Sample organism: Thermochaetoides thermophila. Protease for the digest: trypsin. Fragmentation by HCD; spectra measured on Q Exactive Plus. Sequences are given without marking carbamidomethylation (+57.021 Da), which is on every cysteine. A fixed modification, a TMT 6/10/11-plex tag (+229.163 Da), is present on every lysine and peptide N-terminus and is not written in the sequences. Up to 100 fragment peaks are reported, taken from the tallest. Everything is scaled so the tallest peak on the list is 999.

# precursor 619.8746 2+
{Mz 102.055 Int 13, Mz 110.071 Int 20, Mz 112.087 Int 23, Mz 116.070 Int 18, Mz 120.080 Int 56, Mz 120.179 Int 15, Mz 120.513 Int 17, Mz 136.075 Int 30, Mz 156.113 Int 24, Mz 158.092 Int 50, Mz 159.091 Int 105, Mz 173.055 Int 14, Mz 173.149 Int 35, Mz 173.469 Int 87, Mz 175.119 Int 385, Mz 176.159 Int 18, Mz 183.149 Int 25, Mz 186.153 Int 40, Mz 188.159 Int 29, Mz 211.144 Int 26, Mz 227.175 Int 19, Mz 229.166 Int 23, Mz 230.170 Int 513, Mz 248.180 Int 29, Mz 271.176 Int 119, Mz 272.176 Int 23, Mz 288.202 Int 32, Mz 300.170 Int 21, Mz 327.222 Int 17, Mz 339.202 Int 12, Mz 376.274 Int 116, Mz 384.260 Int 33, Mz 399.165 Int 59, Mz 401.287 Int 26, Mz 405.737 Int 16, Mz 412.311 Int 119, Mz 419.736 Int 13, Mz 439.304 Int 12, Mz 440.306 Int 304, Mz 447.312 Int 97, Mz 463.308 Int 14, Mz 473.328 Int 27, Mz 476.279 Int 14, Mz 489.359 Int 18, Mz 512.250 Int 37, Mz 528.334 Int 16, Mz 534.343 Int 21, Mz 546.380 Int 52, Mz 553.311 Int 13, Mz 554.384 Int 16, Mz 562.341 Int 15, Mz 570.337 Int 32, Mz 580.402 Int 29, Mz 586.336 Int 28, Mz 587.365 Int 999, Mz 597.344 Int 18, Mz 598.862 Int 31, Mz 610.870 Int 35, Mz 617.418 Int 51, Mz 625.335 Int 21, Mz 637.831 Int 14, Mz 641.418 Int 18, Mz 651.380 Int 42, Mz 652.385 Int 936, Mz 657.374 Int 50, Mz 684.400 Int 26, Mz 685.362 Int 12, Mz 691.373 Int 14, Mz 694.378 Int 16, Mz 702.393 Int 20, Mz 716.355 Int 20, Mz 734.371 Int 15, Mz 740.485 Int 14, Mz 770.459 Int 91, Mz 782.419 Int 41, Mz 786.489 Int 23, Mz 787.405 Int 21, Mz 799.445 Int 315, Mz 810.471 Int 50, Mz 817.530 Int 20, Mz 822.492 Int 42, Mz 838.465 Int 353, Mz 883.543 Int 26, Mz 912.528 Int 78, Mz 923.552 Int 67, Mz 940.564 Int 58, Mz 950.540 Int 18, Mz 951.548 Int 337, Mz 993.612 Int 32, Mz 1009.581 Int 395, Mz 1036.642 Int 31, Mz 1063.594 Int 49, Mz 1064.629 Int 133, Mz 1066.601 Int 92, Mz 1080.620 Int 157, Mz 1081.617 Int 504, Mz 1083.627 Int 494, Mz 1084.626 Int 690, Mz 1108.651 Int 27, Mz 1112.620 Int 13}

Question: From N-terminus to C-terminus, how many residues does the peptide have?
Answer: The peptide is 8 residues long.

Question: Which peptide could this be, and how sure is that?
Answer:
  PLPDWLLR 99%

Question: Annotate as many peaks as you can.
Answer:
175.119  y1
288.202  y2
401.287  y3
587.365  y4
702.393  y5
799.445  y6
912.528  y7
327.222  b1
440.306  b2
652.385  b4
838.465  b5
951.548  b6
1064.629  b7
158.092  y1-NH3
271.176  y2-NH3
384.260  y3-NH3
570.337  y4-NH3
685.362  y5-NH3
782.419  y6-NH3
412.311  a2
810.471  a5
923.552  a6
1036.642  a7
610.870  precursor-H2O++
183.149  internal LP-CO
211.144  internal LP
227.175  internal LL
272.176  internal WL-CO
300.170  internal WL
399.165  internal PDW
512.250  internal LPDW
625.335  internal PDWLL
112.087  immonium R-NH3
159.091  immonium W
230.170  tag ion